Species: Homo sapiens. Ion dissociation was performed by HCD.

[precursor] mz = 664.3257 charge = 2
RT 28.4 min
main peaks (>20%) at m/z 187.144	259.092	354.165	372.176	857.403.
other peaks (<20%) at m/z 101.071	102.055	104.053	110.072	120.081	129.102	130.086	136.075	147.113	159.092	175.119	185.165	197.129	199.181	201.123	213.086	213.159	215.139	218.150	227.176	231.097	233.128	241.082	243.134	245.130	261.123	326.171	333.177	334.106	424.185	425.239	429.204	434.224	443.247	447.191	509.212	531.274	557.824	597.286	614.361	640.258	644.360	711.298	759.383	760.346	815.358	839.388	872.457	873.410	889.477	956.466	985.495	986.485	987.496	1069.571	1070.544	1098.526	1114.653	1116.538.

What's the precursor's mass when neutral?
Multiplying (m/z − 1.00728) by 2 gives a neutral mass of 1326.637 Da.

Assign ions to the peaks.
102.055 → a1
129.102 → y1-H2O
130.086 → y1-NH3
136.075 → imm(Y)
147.113 → y1
185.165 → int(LV-CO)
197.129 → int(VP)
201.123 → y2-NH3
213.159 → int(LV)
215.139 → int(EL-CO)
218.150 → y2
231.097 → a2
233.128 → int(PY-CO)
241.082 → b2-H2O
243.134 → int(EL)
259.092 → b2
261.123 → int(PY)
333.177 → y3
354.165 → b3-H2O
372.176 → b3
424.185 → int(PYY)
429.204 → y7 2+
434.224 → y4
597.286 → y5
640.258 → int(PYYTD)
711.298 → int(PYYTDA)
760.346 → y6
839.388 → y7-H2O
857.403 → y7
956.466 → y8

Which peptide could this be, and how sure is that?
1) EELVPYYTDAK [0.99]

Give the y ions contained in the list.
y1, y2, y3, y4, y5, y6, y7 and y8.

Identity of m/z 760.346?
The peak at m/z 760.346 comes from y6, that is, the last 6 residues (YYTDAK), charge 1+.

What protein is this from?
Large ribosomal subunit protein uL15m (MRPL15, Q9P015), residues 208 to 218.